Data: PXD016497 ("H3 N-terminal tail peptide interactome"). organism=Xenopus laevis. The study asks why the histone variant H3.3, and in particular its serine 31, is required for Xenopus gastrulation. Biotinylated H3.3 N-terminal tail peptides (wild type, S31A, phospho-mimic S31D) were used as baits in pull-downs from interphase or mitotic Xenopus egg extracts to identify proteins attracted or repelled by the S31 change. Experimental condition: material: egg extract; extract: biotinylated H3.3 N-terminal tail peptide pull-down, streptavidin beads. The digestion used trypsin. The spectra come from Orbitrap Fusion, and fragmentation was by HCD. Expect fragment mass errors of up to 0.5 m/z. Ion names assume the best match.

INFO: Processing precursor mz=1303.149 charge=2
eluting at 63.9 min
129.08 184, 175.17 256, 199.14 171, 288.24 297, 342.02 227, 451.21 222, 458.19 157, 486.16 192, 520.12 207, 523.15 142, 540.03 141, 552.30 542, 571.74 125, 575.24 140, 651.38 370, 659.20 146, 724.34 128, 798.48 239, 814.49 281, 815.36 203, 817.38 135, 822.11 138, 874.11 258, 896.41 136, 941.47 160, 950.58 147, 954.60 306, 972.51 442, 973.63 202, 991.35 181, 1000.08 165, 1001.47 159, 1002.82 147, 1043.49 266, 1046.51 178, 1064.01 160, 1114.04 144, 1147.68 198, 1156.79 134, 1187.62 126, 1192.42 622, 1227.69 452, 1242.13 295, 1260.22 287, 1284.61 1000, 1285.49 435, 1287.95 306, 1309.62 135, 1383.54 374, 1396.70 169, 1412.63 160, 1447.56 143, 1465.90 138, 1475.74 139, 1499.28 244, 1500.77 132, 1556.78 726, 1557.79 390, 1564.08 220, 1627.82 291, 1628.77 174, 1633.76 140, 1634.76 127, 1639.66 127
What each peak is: y1 +R 175.17, y2 +I 288.24, y3 +Y 451.21, y4 +T 552.30, y5 +V 651.38, y6 +Y 814.49, y8 +SA 972.51, y9 +A 1043.49, y11 +PS 1227.69, y12 +G 1284.61, y13 +Q 1412.63, y15 +GS 1556.78, y16 +A 1627.82, y22++ 1147.68, b2 +VV 199.14, b15 1475.74, b17 +SA 1633.76, b8-NH3 798.48, a9 950.58, y8 isotope 973.63, y12 isotope 1285.49, y15 isotope 1557.79, y16 isotope 1628.77, b17 isotope 1634.76
Best match: VVINNSTSYAGSQGPSASAYVTYIR
Probability: 0.99
Modified residues: none
Calculated monoisotopic mass: 2604.2820 Da
Explained intensity: 50%
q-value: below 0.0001
Observed mass: 2604.283 Da
Stretches of unproven order: N4-Y9, G11-S12, S18-A19